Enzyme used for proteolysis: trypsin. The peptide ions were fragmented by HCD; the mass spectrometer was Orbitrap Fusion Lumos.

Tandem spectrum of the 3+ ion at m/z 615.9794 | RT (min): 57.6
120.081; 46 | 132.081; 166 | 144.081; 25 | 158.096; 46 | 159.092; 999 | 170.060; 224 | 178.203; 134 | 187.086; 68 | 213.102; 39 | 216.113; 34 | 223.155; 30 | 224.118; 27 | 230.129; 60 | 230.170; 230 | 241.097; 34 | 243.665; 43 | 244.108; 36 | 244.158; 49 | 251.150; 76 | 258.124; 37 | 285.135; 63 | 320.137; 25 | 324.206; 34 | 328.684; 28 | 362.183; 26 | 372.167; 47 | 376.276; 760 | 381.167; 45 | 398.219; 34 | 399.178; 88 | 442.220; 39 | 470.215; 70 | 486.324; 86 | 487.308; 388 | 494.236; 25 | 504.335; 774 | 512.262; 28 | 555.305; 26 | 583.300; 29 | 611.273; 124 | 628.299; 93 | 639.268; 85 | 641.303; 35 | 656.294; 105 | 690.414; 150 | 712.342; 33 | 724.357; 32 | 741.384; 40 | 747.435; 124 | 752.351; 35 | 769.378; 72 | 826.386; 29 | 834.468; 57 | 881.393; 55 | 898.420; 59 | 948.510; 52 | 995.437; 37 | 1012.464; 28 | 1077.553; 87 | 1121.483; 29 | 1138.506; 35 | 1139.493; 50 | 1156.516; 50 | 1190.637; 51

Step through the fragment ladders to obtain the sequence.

Since the precursor at m/z 615.9794 has charge 3+, its neutral mass is 1844.916 Da.

y series, read from the C-terminus, beginning at water plus a proton (19.018):
y1 376.276: +357.258 = K(+229.16)
y2 504.335: +128.059 = Q
y3 690.414: +186.079 = W
y4 747.435: +57.021 = G
y5 834.468: +87.033 = S
y6 948.510: +114.042 = N
y7 1077.553: +129.043 = E
y8 1190.637: +113.084 = L/I
Remaining mass between the last y ion and MH+: 655.29 = a gap (residues unknown)

b series (read from the N-terminus; start 1.007, a proton):
b2 258.124: +257.117 = possibly A + W, or E + Q (order not shown)
b3 372.167: +114.043 = N
b5 656.294: +284.127 = possibly F + H (order not shown)
b6 769.378: +113.084 = L/I
b7 898.420: +129.042 = E
b8 1012.464: +114.044 = N
b10 1156.516: +144.052 = possibly G + S (order not shown)
Step from the last b ion to MH+ less water: 671.40 = a gap (residues unknown)

That gives [gap 257.117]N[gap 284.127]LENSGWQK(+229.16); these steps do not settle the rest. Mass does not tell L from I, so L stands for either.

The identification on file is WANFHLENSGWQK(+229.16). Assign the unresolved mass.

The gap of 257.117 is WA, calculated 257.116.
The gap of 284.127 is FH, calculated 284.127.
Its calculated mass is 1844.916 Da, and the precursor gives 1844.916.

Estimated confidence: very high
Ion assignments: {"imm(W)": 159.092, "y2": 504.335, "y1": 376.276, "y2-NH3": 487.308, "tag ion": 230.170, "y3": 690.414, "y4": 747.435, "b5": 656.294, "a5": 628.299, "NFH internal": 399.178, "y7": 1077.553, "y2-H2O": 486.324, "b5-NH3": 639.268, "HL internal": 251.150, "b6": 769.378, "ANFH internal": 470.215, "FH internal": 285.135, "a2": 230.129, "b7": 898.420, "y5": 834.468, "b7-NH3": 881.393, "y6": 948.510, "y8": 1190.637, "b10": 1156.516, "b10-NH3": 1139.493, "y2-NH3++": 244.158, "b3": 372.167, "imm(F)": 120.081, "a6": 741.384, "b2": 258.124, "b8-NH3": 995.437, "GW internal": 244.108, "b6-NH3": 752.351, "b10-H2O": 1138.506, "GW-CO internal": 216.113, "FHL internal": 398.219, "HL-CO internal": 223.155, "NFHL internal": 512.262, "b8": 1012.464, "HLEN internal": 494.236, "b5-NH3++": 320.137}